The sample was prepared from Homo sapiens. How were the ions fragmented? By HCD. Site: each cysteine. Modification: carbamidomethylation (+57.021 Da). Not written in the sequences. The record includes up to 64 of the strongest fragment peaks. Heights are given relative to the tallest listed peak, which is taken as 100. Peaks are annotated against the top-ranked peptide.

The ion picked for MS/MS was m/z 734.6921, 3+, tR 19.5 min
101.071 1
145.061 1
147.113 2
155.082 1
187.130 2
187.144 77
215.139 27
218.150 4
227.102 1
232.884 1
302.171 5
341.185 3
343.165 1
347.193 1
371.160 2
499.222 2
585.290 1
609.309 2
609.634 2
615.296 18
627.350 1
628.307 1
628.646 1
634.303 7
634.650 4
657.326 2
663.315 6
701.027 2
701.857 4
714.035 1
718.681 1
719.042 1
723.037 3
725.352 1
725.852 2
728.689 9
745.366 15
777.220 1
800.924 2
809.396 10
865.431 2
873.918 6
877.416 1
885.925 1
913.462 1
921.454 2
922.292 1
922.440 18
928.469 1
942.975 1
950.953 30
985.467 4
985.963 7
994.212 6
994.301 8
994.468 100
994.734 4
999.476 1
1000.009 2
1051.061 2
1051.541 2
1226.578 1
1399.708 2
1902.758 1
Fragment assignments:
m/z 147.113: y1 +K
m/z 218.150: y2 +A
m/z 347.193: y3 +E
m/z 701.857: y13(2+)
m/z 745.366: y14(2+) +S
m/z 809.396: y15(2+) +Q
m/z 873.918: y16(2+) +E
m/z 922.440: y17(2+) +P
m/z 950.953: y18(2+) +G
m/z 634.303: y18(3+)
m/z 994.468: y19(2+) +S
m/z 663.315: y19(3+)
m/z 215.139: b2 +TL
m/z 302.171: b3 +S
m/z 585.290: b6 +GPE
m/z 985.467: y9-18
m/z 985.963: y19-17(2+)
m/z 341.185: b4-18
m/z 187.144: a2
m/z 728.689: precursor-18(3+)
m/z 145.061: int SG
m/z 155.082: int GP
m/z 227.102: int PE
m/z 101.071: immonium Q
First choice: TLSGPEQSSVRGPSTENQEAK, probability 0.99
PTMs: none; Formula: C89H148N28O37; Precursor mass error: -0.7 ppm; Share of listed intensity explained: 78%; Bonds covered: 10 of 20; Neutral mass: 2201.054 Da; Residues the ladder does not order: T1-L2, S9-Q18